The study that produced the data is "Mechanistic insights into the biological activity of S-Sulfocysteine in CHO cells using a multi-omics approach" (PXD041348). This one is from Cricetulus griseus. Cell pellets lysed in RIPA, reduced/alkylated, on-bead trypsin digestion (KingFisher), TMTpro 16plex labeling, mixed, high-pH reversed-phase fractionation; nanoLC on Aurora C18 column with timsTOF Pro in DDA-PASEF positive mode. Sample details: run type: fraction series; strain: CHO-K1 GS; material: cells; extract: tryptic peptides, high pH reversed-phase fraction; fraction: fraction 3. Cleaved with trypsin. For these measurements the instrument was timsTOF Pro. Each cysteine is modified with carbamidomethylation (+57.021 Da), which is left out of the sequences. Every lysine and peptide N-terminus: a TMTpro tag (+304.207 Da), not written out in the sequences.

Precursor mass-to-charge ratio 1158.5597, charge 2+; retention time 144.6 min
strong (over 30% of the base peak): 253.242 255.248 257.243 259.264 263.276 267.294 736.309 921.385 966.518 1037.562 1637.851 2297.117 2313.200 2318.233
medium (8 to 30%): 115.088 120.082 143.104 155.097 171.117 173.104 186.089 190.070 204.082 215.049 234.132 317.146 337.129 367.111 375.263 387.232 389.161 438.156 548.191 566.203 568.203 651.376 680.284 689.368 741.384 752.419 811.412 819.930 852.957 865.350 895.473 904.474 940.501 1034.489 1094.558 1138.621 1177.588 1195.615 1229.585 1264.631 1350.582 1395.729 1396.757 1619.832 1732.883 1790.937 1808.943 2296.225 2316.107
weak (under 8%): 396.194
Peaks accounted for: 367.111: y3 +CGM, 438.156: y4 +A, 566.203: y6 +GA, 736.309: y8 +GL, 921.385: y10 +GQ, 1034.489: y11 +L, 651.376: b3 +QAF, 752.419: b4 +T, 966.518: b6 +DV, 1037.562: b7 +A, 1138.621: b8 +T, 1195.615: b9 +G, 1395.729: b11 +SL, 1637.851: b14 +GQG, 1264.631: b10-18, 1619.832: b14-18, 1790.937: b16-17, 2316.107: parent, 317.146: int(ATGS), 120.082: F immonium
Interpretation: QAFTDVATGSLGQGLGAACGM
Match confidence: very high
Modified residues: only the fixed ones | Formula: C91[13C]7H159N25[15N]2O33S2 | Monoisotopic mass: 2315.1211 Da | Matched intensity: 33% | Protein match: Transketolase (Tkt, G3GUU5) | Taxon: Cricetulus griseus | Measured neutral mass: 2315.105 Da | Termini: one end was not made by the enzyme